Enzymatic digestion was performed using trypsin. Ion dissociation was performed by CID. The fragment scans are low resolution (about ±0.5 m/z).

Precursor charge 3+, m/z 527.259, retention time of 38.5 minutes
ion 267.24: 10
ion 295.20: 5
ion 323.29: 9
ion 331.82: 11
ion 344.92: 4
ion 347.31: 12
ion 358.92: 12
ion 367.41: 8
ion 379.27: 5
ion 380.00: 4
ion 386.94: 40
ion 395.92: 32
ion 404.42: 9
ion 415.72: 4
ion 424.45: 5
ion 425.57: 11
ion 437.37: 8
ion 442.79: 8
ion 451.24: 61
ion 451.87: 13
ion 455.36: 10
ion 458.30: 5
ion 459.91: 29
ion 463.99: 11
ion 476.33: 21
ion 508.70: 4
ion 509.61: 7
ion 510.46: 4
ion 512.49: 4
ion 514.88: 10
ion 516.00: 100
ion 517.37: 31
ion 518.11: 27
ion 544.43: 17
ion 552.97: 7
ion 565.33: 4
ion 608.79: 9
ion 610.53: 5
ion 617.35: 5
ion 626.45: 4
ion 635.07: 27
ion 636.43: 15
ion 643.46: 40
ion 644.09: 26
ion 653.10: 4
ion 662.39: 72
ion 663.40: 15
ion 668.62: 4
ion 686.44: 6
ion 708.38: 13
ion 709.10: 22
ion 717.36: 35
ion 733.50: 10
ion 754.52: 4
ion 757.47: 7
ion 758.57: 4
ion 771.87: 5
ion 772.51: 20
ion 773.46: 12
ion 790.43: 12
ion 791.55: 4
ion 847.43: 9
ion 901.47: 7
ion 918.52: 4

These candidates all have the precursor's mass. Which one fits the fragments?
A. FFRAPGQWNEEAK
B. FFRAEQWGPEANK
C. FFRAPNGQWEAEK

Candidate C, FFRAPNGQWEAEK.

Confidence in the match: secure, 99%
Peak assignments:
| m/z | ion |
|---|---|
| 267.24 | a2 |
| 295.20 | b2 |
| 331.82 | y5 2+ |
| 347.31 | y3 |
| 367.41 | b6 2+ |
| 386.94 | b7-H2O 2+ or y6-H2O 2+ |
| 395.92 | y6 2+ or b7 2+ |
| 424.45 | y7 2+ |
| 451.24 | b3 |
| 458.30 | y4-H2O |
| 459.91 | b8 2+ |
| 476.33 | y4 |
| 552.97 | b9 2+ |
| 565.33 | y10 2+ |
| 617.35 | b10 2+ |
| 643.46 | y11 2+ |
| 653.10 | b11 2+ |
| 662.39 | y5 |
| 663.40 | y5 iso1 |
| 733.50 | b6 |
| 790.43 | y6 or b7 |
| 847.43 | y7 |
| 901.47 | b8-NH3 |
| 918.52 | b8 |